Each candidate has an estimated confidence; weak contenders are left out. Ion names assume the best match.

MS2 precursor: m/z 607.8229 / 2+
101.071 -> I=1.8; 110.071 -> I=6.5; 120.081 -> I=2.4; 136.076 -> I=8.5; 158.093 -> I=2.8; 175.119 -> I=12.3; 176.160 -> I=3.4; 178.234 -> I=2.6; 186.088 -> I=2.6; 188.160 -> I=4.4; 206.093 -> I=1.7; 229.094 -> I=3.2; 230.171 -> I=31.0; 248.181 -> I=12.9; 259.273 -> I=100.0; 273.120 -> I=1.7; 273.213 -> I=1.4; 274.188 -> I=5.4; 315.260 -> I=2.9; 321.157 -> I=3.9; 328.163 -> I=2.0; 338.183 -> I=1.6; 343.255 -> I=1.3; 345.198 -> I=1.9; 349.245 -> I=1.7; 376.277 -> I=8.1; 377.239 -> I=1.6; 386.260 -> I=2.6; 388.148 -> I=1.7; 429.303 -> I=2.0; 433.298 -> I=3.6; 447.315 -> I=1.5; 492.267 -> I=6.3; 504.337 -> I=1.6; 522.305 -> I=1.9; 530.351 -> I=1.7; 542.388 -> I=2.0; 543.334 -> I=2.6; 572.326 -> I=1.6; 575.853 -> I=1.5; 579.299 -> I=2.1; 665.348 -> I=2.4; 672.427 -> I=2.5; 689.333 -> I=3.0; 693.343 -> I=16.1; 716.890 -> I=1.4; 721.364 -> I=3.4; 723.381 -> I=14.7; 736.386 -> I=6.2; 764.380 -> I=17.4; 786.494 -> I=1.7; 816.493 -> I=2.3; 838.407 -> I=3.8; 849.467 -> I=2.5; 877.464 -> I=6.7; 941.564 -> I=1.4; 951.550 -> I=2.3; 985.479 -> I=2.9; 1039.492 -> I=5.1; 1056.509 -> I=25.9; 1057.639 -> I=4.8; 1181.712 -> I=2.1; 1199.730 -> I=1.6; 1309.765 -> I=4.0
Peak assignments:
120.081 → immonium F
136.076 → immonium Y
158.093 → y1-NH3
175.119 → y1
230.171 → cleaved tag
273.120 → internal SNA
321.157 → y2-NH3
338.183 → y2
349.245 → a1
377.239 → b1
388.148 → internal DSNA
492.267 → b2
522.305 → y4
579.299 → b3
665.348 → a4
693.343 → b4
723.381 → y6
736.386 → a5
764.380 → b5
838.407 → y7
849.467 → a6
877.464 → b6
First choice: [TMT6plex]-FDSNALYR
ID confidence: 99%
Close rivals: n/a
Modifications: a TMT 6/10/11-plex tag on the N-terminus | Calculated mass: 1213.6294 Da | Precursor error: +1.5 ppm | Species: Bacillus subtilis | Cleavage: one end was not made by the enzyme

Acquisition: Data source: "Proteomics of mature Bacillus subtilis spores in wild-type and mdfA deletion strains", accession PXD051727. The biological source of the sample is Bacillus subtilis PY79. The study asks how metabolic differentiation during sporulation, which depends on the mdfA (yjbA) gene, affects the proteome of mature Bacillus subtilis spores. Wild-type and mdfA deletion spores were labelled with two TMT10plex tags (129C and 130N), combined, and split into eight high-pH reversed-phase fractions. The sample: strain: PY79; material: mature spores; extract: high pH reversed-phase peptide fraction; fraction: 4. The peptides come from proteins digested with trypsin. Analysis was carried out on Orbitrap Fusion.